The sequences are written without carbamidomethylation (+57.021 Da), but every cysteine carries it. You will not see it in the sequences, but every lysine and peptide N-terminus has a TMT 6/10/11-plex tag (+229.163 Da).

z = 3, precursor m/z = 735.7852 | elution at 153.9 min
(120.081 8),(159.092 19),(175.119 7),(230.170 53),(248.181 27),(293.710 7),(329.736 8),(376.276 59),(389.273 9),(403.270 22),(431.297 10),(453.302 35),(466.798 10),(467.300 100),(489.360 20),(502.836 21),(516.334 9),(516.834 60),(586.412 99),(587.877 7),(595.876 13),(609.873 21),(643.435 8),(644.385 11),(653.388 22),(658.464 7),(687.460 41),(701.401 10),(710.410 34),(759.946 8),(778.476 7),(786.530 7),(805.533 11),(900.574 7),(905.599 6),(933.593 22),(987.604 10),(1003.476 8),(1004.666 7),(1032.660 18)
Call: KAFQVWSNVTPLK - 0.99
Elemental formula: C96[13C]12H172N21[15N]3O24 | Precursor mass error: +2.2 ppm | Bonds covered: 11 of 12 | Protein: Macrophage metalloelastase (MMP12, P39900) | Residues: 136-148 | Taxon: Homo sapiens
Identified fragments: 120.08 -> immonium F | 159.09 -> immonium W | 230.17 -> intact tag | 293.71 -> y3++ | 329.74 -> b2++ | 376.28 -> y1 | 403.27 -> b3++ | 467.30 -> b4++ | 489.36 -> y2 | 516.83 -> b5++ | 586.41 -> y3 | 609.87 -> b6++ | 644.39 -> b7-H2O++ | 653.39 -> b7++ | 658.46 -> b2 | 687.46 -> y4 | 701.40 -> b8-H2O++ | 710.41 -> b8++ | 759.95 -> b9++ | 786.53 -> y5 | 805.53 -> b3 | 900.57 -> y6 | 905.60 -> a4 | 933.59 -> b4 | 987.60 -> y7 | 1004.67 -> a5 | 1032.66 -> b5

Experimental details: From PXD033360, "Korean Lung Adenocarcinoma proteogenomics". Sample source (organism): Homo sapiens. Sample conditions: material: lung tissue; clinical group: never-smoker lung adenocarcinoma without EGFR or ALK alteration; extract: tryptic peptides, high-pH reversed-phase fraction, global proteome; fraction: 10. The protease here was trypsin. The instrument was Q Exactive, and the fragmentation method was HCD.